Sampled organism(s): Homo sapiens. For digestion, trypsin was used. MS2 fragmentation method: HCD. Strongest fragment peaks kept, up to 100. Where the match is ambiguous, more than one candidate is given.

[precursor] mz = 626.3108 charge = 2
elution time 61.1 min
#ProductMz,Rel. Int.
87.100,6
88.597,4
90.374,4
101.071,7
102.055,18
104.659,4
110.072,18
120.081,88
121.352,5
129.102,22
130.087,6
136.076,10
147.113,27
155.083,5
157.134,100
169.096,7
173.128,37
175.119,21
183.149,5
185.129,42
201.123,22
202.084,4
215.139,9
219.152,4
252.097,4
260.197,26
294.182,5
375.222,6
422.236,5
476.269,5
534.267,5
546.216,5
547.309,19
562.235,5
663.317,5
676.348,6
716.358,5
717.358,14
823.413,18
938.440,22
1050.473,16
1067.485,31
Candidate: ALEDFEATDLK (0.99)
Mods: none; Theoretical neutral mass: 1250.6030 Da; Precursor mass error: +3.2 ppm; Share of listed intensity explained: 67%; Bond coverage: 9 of 10; From protein: Zinc finger protein 318 (ZNF318, Q5VUA4); Protein's organism: Homo sapiens; Stretches of unproven order: A1-L2
Labelled peaks: y(1) (147.113), y(2) (260.197), y(3) (375.222), y(4) (476.269), y(5) (547.309), y(6) (676.348), y(7) (823.413), y(8) (938.440), y(9) (1067.485), b(2) (185.129), y(1)-H2O (129.102), y(1)-NH3 (130.087), y(9)-NH3 (1050.473), a(2) (157.134), imm(E) (102.055), imm(F) (120.081)